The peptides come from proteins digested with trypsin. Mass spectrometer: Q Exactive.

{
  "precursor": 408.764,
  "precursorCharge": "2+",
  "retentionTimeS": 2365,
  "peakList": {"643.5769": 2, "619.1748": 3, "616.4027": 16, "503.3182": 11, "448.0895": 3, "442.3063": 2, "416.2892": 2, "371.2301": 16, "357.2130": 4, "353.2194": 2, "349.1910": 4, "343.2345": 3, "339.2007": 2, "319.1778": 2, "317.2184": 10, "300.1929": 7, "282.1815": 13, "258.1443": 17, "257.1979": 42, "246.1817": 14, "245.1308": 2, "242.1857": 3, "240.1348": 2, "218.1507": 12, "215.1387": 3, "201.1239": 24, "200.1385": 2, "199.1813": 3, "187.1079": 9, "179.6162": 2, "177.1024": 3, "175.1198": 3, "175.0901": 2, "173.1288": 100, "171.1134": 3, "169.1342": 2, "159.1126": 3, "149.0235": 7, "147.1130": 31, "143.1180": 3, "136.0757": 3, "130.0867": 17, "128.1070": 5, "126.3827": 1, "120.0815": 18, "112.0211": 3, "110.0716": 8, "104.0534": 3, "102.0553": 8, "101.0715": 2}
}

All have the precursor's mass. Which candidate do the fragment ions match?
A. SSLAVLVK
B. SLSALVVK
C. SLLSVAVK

Candidate C.

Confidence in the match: confident, 99%
Marked peaks: y1-NH3 130.09, internal VA-CO 143.12, y1 147.11, internal SV-CO 159.11, internal VA 171.11, a2 173.13, internal SV 187.11, b2 201.12, internal SVA-H2O 240.13, y2 246.18, internal SVA 258.14, y3-NH3 300.19, y3 317.22, internal SVAV 357.21, internal LSVA 371.23, y4 416.29, y5 503.32, y6 616.40